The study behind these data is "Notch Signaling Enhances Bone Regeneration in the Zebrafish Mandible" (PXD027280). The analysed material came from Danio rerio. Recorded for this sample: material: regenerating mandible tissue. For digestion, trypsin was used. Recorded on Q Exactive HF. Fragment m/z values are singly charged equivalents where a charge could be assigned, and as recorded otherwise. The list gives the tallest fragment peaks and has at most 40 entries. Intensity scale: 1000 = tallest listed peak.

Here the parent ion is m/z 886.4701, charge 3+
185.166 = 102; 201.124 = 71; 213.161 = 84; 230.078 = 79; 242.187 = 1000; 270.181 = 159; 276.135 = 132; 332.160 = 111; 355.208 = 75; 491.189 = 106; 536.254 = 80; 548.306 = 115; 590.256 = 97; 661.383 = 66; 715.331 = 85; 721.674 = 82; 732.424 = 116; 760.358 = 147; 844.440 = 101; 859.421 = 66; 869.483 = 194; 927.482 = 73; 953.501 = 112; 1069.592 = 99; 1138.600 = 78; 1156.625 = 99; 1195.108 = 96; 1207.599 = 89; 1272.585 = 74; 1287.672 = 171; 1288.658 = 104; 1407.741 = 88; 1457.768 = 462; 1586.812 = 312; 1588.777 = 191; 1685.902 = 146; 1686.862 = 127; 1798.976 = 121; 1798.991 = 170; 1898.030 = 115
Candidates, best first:
1) [Carbamidomethyl]-VINDNFVIVEGLMSTVHAITATQK - 70%
2) anything else - 30%
Neutral mass: 2656.388 Da
Peak labels:
201.124	internal TV
230.078	internal ND
242.187	a2
270.181	b2
332.160	internal LMS
491.189	internal NDNF
548.306	y5
661.383	y6
732.424	y7
760.358	b6
859.421	b7
869.483	y8
1069.592	y10
1138.600	y11-18
1156.625	y11
1287.672	y12
1457.768	y14
1586.812	y15
1588.777	b14
1685.902	y16
1798.976	y17
1898.030	y18